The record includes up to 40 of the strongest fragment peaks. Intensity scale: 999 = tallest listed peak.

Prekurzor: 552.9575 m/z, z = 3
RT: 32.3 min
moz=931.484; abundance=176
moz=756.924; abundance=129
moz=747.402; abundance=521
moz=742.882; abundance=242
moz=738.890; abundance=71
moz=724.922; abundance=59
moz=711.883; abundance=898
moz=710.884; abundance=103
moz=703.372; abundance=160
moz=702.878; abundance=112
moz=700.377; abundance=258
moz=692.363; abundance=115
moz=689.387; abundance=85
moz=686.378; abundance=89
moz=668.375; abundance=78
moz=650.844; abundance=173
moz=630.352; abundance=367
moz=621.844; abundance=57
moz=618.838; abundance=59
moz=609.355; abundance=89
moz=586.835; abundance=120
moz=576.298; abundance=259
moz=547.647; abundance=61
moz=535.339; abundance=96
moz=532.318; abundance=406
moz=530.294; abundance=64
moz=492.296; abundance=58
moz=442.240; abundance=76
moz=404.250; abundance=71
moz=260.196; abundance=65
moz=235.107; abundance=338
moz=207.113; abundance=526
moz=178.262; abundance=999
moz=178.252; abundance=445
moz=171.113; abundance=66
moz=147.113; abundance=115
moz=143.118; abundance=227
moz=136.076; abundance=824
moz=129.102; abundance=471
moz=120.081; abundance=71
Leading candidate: YAYSLKNQIGDKEK
Estimated probability: 0.99
Other contenders: none close
Modified residues: none | Elemental formula: C74H117N19O24 | Precursor error: -0.7 ppm | Source protein: Endoplasmic reticulum chaperone BiP (HSPA5, P11021) | Residues: 568-581 | Species: Homo sapiens | Neutral mass: 1655.851 Da | Residues the ladder does not order: N7-Q8, G10-D11, K12-E13
What each peak is:
129.10 y1-H2O
136.08 imm Y
143.12 int(IG-CO)
147.11 y1
171.11 int(IG)
207.11 a2
235.11 b2
404.25 y3
530.29 y9^2
576.30 y5
586.84 y10^2
621.84 y11-NH3^2
630.35 y11^2
689.39 y6
702.88 y12-H2O^2
703.37 y12-NH3^2
711.88 y12^2
738.89 y13-NH3^2
747.40 y13^2
931.48 y8

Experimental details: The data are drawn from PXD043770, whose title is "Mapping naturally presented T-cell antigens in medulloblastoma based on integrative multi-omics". The sample analysed here came from Homo sapiens. Conditions of this sample: material: brain tumor tissue; clinical group: medulloblastoma; extract: HLA class II immunoprecipitation (Tü39 and L243). Which protease was used? None; the peptides were measured undigested. Fragmentation was carried out by HCD, with Orbitrap Fusion Lumos as the instrument.